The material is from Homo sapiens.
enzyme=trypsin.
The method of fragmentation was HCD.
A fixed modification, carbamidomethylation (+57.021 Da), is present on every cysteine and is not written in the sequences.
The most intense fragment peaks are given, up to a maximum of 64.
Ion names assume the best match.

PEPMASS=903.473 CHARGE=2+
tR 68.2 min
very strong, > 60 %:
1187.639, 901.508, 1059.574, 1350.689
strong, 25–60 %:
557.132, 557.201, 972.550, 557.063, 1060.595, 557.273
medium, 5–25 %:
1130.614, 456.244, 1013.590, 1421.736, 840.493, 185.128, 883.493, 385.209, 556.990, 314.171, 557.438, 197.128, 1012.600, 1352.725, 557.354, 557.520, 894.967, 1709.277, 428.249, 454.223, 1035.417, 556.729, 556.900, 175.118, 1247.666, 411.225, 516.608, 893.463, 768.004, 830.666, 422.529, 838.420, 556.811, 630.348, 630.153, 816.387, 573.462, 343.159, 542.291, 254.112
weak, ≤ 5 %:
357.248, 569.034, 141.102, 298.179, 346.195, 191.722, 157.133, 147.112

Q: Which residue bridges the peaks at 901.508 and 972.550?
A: The distance between the peaks is 71.042, which fits the residue mass of alanine (A), 71.037.

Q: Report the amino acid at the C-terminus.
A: R (arginine).

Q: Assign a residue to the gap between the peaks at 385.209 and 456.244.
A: Between the peaks lies a gap of 71.035, matching alanine (A), for which the residue mass is 71.037.

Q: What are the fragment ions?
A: 175.118 [y1 +R]; 901.508 [y9]; 972.550 [y10 +A]; 1059.574 [y11 +S]; 1130.614 [y12 +A]; 1187.639 [y13 +G]; 1350.689 [y14 +Y]; 1421.736 [y15 +A]; 185.128 [b2 +AL]; 314.171 [b3 +Q(+0.98)]; 385.209 [b4 +A]; 456.244 [b5 +A]; 883.493 [y9-H2O]; 556.811 [y12-H2O++]; 816.387 [b9-H2O]; 157.133 [a2]; 428.249 [a5]; 894.967 [prec-NH3++]; 343.159 [SAPS internal]

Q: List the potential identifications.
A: ALQ(+0.98)AAYGASAPSVTSAALR
Estimated confidence: very strong, 99%

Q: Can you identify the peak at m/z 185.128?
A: At m/z 185.128 the ion is b2, which denotes the first 2 residues (AL), charge 1+.

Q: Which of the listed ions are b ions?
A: b2, b3, b4 and b5.

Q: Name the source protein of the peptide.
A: Aflatoxin B1 aldehyde reductase member 2 (AKR7A2, O43488), residues 279 to 297.

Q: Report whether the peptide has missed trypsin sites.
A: None were missed.